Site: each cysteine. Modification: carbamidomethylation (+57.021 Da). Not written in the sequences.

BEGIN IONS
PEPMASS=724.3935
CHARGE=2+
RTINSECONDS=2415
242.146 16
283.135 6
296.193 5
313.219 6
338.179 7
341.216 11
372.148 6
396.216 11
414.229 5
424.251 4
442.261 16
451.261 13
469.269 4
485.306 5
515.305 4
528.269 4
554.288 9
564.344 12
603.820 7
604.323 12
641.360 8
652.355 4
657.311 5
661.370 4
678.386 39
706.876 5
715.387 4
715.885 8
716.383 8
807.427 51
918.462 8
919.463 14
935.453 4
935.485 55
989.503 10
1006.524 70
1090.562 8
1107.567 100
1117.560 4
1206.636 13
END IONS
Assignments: 338.179 y2 +YR; 451.261 y3 +L; 564.344 y4 +L; 678.386 y5 +N; 807.427 y6 +E; 935.485 y7 +Q; 1006.524 y8 +A; 1107.567 y9 +T; 554.288 y9(2+); 1206.636 y10 +V; 603.820 y10(2+); 242.146 b3 +AGL; 341.216 b4 +V; 442.261 b5 +T; 641.360 b7 +AQ; 918.462 y7-17; 989.503 y8-17; 424.251 b5-18; 313.219 a4; 715.387 precursor-18(2+); 715.885 precursor-17(2+); 372.148 QEN internal; 716.383 precursor-17(2+) 13C
Sequence: AGLVTAQENLLYR, high
Theoretical neutral mass: 1446.7831 Da | Mass error: -7.3 ppm | Explained intensity: 82% | Observed mass: 1446.772 Da

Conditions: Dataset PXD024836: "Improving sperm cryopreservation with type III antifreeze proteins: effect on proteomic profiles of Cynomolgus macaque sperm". Recorded for this sample: organism: Macaca fascicularis; material: sperm. The digestion used trypsin. Acquisition instrument: timsTOF Pro.